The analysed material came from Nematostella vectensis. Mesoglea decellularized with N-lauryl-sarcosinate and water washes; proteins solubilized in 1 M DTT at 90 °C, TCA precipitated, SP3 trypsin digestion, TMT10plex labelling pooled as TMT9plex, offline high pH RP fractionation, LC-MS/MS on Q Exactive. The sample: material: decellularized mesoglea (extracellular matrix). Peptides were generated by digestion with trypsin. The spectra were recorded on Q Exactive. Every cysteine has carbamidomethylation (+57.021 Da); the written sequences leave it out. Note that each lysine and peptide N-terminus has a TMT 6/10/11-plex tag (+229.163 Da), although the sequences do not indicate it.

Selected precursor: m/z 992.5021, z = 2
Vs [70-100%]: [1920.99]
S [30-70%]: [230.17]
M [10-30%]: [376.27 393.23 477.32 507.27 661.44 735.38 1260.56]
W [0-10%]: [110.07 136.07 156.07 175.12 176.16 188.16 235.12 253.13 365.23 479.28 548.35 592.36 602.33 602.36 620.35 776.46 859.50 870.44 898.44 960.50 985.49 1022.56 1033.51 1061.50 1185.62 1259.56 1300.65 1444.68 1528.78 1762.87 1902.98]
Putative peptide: YNIDYYM[Oxidation]DLATK [almost certain]
Modified residues: oxidation on M7
Explained intensity: 55%
Backbone bonds with an ion: 11 of 11
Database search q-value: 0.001
Protein: Pyruvate carboxylase (NEMVEDRAFT_v1g159334, A7RIZ0)
Observed mass: 1982.990 Da
Order not shown by the fragments: none
Peak labels: {"230.17": "intact tag", "735.38": "b4", "376.27": "y1", "661.44": "y4", "507.27": "b2", "477.32": "y2", "393.23": "b1", "548.35": "y3", "365.23": "a1", "898.44": "b5", "1033.51": "a6", "136.07": "immonium Y", "592.36": "a3", "960.50": "precursor-64(2+)", "859.50": "y6-64", "1185.62": "y8-64", "1259.56": "b8-64", "620.35": "b3", "1061.50": "b6", "776.46": "y5", "870.44": "a5", "1022.56": "y7-64", "479.28": "a2", "1300.65": "y9-64"}